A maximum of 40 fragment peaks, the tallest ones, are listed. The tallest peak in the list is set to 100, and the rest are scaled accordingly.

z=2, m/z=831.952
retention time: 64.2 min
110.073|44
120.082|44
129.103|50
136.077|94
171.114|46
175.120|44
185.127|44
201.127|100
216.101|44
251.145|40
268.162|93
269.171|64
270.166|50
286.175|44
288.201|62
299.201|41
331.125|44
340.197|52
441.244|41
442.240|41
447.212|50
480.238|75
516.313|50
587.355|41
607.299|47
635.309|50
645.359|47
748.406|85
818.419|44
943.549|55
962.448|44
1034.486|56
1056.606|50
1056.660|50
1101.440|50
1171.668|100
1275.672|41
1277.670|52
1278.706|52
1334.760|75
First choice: GASLYDLLGKEVELR (0.99)
PTMs: none
Molecular formula: C74H123N19O24
Calculated mass: 1661.8988 Da
Bonds covered: 8 of 14
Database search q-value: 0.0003
Order not fixed by the main ion series: G1-S3, L4-Y5, L8-K10, V12-E13
Interpreted peaks: y1 at 175.120; y2 at 288.201; y4 at 516.313; y5 at 645.359; y8 at 943.549; y9 at 1056.660; y10 at 1171.668; b3 at 216.101; immonium Y at 136.077

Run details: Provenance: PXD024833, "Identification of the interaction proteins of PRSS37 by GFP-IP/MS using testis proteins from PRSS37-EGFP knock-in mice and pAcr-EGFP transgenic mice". This one is from Mus musculus. Conditions of this sample: material: testis; genotype: pAcr-EGFP transgenic; extract: anti-GFP immunoprecipitation. Proteins were digested with trypsin. Instrument used: TripleTOF 5600.